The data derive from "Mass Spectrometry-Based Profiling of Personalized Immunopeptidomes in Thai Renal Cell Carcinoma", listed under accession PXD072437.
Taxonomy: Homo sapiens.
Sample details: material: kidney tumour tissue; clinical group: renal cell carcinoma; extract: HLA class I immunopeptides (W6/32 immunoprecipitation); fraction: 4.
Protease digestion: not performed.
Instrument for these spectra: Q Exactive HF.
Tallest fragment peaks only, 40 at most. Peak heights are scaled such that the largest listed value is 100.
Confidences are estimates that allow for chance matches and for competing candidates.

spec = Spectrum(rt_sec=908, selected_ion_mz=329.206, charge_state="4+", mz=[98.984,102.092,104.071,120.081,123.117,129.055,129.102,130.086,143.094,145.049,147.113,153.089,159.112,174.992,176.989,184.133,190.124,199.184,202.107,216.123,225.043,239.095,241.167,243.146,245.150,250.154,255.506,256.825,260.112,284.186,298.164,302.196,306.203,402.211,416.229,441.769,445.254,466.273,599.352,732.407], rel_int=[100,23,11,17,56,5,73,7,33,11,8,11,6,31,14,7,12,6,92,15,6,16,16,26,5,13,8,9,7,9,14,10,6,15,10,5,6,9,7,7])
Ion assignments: {"imm. F": 120.081, "a2": 129.102, "y1-NH3": 130.086, "y1": 147.113, "y7++": 466.273, "y5": 732.407}
Top hit: GVIIAKKYFFK
Confidence in the match: good, 90%
Also possible: none
Formula: C67H104N14O13 | Calculated mass: 1312.7907 Da | Share of listed intensity explained: 16% | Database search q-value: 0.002 | Order taken from the database: G1-I4, A5-K6, K7-F10